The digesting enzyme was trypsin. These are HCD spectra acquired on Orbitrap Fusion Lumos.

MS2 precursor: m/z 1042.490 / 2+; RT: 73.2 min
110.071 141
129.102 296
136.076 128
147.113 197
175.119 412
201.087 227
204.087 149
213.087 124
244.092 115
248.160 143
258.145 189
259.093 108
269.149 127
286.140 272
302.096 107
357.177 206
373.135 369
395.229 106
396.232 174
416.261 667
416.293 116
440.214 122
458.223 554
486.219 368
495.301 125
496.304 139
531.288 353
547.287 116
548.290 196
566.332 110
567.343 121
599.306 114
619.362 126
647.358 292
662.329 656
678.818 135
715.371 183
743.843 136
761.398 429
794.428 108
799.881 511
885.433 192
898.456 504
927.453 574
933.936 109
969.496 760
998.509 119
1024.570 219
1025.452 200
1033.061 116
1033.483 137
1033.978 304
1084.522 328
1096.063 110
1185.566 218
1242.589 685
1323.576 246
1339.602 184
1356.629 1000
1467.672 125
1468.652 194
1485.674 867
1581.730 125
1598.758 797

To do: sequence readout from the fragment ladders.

The precursor at m/z 1042.490 with charge 2+ has a neutral mass of 2082.965 Da.

y series (read from the C-terminus; start 19.018, water plus a proton):
y1 175.119: +156.101 = R
y3 416.261: +241.142 = a mass that would fit L/I + Q
y4 531.288: +115.027 = D
y5 662.329: +131.041 = M
y6 761.398: +99.069 = V
y7 898.456: +137.058 = H
y8 969.496: +71.040 = A
y9 1084.522: +115.026 = D
y10 1185.566: +101.044 = T
y11 1242.589: +57.023 = G
y12 1356.629: +114.040 = N
y13 1485.674: +129.045 = E
y14 1598.758: +113.084 = L/I
Whole peptide (MH+) minus the last y ion: 485.21 = a gap, not read here

Reading the b ions from the N-terminus, with a proton (1.007) as the start:
b2 201.087: +200.080 = a mass that would fit A + E
b4 373.135: +172.048 = a mass that would fit D + G
b5 486.219: +113.084 = L/I
b6 599.306: +113.087 = L/I
b 1323.576: +724.270 = a gap, not read here

Reading, N- to C-terminus: [200.080][172.048]LLENGTDAHVMD[241.142]R (unresolved stretches are given as masses). Read L as L or I.

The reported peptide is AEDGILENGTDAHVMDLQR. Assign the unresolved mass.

AE accounts for the 200.080 gap (calc. 200.080).
DG accounts for the 172.048 gap (calc. 172.048).
LQ accounts for the 241.142 gap (calc. 241.143).
Calculated mass 2082.964 Da; observed 2082.965 Da.

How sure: 99%
Labelled peaks:
110.071 imm(H)
175.119 y1
201.087 b2
244.092 int(EN)
286.140 int(DGI)
302.096 int(EDG)
357.177 int(LEN)
373.135 b4
416.261 y3
458.223 a5
486.219 b5
531.288 y4
599.306 b6
662.329 y5
678.818 y12 2+
761.398 y6
799.881 y14 2+
898.456 y7
933.936 y17-NH3 2+
969.496 y8
1033.483 p-H2O 2+
1033.978 p-NH3 2+
1084.522 y9
1185.566 y10
1242.589 y11
1323.576 b13
1339.602 y12-NH3
1356.629 y12
1467.672 y13-H2O
1468.652 y13-NH3
1485.674 y13
1581.730 y14-NH3
1598.758 y14